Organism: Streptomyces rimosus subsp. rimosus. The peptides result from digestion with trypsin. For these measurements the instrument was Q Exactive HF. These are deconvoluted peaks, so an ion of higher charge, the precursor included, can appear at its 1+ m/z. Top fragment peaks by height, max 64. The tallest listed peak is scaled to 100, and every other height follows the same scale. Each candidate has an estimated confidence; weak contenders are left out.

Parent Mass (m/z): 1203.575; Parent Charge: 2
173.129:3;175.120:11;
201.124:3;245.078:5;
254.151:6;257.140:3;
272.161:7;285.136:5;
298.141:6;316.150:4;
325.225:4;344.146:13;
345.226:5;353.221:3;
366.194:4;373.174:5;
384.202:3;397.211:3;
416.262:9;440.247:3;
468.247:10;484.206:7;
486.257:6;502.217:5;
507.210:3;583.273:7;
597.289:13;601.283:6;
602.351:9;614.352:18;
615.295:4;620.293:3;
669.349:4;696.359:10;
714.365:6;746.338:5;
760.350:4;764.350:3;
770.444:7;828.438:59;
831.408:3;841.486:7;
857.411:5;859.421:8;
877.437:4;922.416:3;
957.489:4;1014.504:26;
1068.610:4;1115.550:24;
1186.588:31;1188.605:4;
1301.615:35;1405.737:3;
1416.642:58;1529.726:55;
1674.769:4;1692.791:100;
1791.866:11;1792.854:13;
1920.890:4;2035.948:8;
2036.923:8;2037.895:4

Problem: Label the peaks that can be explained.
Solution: 175.120 -> y1 +R; 345.226 -> y3 +AV; 416.262 -> y4 +A; 828.438 -> y7 +PEW; 957.489 -> y8 +E; 1014.504 -> y9 +G; 1115.550 -> y10 +T; 1186.588 -> y11 +A; 1301.615 -> y12 +D; 1416.642 -> y13 +D; 1529.726 -> y14 +L; 1692.791 -> y15 +Y; 1791.866 -> y16 +V; 1920.890 -> y17 +E; 272.161 -> b3 +IGT; 486.257 -> b5 +VD; 615.295 -> b6 +E; 714.365 -> b7 +V; 877.437 -> b8 +Y; 1674.769 -> y15-18; 254.151 -> b3-18; 353.221 -> b4-18; 468.247 -> b5-18; 597.289 -> b6-18; 696.359 -> b7-18; 859.421 -> b8-18; 173.129 -> TV-28 internal; 201.124 -> TV internal; 245.078 -> DE internal; 298.141 -> TVD-18 internal; 316.150 -> TVD internal; 344.146 -> VDE internal; 373.174 -> GTVD internal; 507.210 -> DEVY internal

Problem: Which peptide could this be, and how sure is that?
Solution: IGTVDEVYLDDATGEPEWAAVR
Est. probability: 99%
Also possible: nothing close

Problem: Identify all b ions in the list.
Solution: b3, b5, b6, b7 and b8.

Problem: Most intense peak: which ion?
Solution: The identity of the m/z 1692.791 peak is y15: the last 15 residues (YLDDATGEPEWAAVR), charge 1+.

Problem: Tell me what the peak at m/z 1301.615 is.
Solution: m/z 1301.615, ion y12, the last 12 residues (DATGEPEWAAVR), charge 1+.